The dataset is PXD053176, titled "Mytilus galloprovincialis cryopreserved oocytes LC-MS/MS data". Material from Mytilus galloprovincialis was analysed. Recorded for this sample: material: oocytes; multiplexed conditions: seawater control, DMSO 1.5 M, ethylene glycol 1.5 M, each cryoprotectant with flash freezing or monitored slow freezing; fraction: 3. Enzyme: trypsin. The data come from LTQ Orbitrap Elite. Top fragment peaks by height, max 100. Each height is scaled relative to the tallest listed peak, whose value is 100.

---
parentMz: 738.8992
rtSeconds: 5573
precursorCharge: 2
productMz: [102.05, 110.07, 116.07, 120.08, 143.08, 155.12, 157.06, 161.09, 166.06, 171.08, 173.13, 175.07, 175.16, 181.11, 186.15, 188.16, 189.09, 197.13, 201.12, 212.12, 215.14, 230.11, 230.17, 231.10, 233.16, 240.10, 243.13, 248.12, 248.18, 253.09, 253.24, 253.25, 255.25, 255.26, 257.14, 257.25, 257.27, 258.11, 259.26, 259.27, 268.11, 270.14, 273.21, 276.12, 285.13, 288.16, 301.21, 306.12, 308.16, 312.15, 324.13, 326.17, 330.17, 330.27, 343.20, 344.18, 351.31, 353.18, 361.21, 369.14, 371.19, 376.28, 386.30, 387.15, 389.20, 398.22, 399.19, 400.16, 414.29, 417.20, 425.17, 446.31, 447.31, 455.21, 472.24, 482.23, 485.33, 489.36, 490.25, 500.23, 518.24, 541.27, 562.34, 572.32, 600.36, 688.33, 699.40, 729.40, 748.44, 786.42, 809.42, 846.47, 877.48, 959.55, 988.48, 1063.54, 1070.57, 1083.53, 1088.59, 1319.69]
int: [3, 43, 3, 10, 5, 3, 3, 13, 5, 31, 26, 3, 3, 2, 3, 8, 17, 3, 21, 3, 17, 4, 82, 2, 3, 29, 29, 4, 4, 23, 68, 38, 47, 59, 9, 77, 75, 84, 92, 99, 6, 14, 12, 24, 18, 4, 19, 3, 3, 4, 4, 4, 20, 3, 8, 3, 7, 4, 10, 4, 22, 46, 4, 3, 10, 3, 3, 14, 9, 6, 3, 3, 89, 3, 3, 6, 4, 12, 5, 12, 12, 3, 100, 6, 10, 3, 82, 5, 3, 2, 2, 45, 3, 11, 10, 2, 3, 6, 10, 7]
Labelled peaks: 102.05 E immonium; 110.07 H immonium; 120.08 F immonium; 161.09 a2+; 171.08 b2-H2O+; 189.09 b2+; 230.17 intact tag; 248.12 a3+; 258.11 b3-H2O+; 270.14 int SSL-H2O; 276.12 b3+; 288.16 int SSL; 312.15 int SLE-H2O; 324.13 int HDA; 330.17 int SLE; 361.21 a4+; 371.19 b4-H2O+; 376.28 y1+; 389.20 b4+; 398.22 int IFH; 400.16 int FHD; 417.20 int SSLE; 447.31 y2+; 490.25 a5+; 500.23 b5-H2O+; 518.24 b5+; 562.34 y3+; 699.40 y4+; 846.47 y5+; 959.55 y6+; 1088.59 y7+
Match: TSSLEIFHDAK(+229.16)
How sure: 99%
Modifications: a TMT 6/10/11-plex tag on K11 | Theoretical neutral mass: 1475.7823 Da | Explained intensity: 46% | Backbone bonds with an ion: 9 of 10 | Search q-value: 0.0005 | Precursor neutral mass: 1475.784 Da | Stretches of unproven order: T1-S2